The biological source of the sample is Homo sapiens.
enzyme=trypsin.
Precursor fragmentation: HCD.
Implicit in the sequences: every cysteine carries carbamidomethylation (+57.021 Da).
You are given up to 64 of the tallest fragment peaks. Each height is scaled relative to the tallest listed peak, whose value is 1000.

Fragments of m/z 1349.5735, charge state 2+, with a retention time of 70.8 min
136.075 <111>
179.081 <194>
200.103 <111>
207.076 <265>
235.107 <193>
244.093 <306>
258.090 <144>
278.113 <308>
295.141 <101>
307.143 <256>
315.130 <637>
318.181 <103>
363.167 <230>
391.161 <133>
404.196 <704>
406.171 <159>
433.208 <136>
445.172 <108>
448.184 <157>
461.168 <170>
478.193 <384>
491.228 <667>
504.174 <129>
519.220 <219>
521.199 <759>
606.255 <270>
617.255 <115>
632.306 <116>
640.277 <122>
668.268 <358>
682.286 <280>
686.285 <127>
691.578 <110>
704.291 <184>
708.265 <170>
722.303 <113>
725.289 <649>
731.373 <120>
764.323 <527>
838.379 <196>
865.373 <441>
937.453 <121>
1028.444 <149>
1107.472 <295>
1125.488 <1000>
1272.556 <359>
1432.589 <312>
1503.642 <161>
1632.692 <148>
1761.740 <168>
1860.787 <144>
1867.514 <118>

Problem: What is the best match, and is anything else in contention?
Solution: [Carbamyl]-YAQDFGLVEEACFPYTGTDSPCK, 0.99

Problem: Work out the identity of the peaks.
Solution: 1125.49 is y10; 521.20 is b4; 404.20 is y3; 491.23 is y4; 725.29 is b6; 315.13 is int. AQD; 764.32 is y7; 865.37 is y8; 1272.56 is y11; 668.27 is b5; 1432.59 is y12; 278.11 is b2; 244.09 is int. QD; 1107.47 is y10-H2O; 606.26 is y5; 207.08 is b1; 307.14 is y2; 838.38 is b7; 179.08 is a1; 708.27 is b6-NH3; 406.17 is b3; 448.18 is int. QDFG; 1028.44 is y9; 1860.79 is y16; 258.09 is int. PC; 433.21 is int. DFGL; 391.16 is int. QDF; 504.17 is b4-NH3; 640.28 is a5; 136.08 is Imm-Y; 200.10 is int. AQ; 318.18 is int. FGL

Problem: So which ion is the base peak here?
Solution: Peak m/z 1125.488 -> y10: the last 10 residues (PYTGTDSPCK), charge 1+.

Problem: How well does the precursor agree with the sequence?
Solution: The computed m/z is 1349.5754; the error is therefore -1.4 ppm.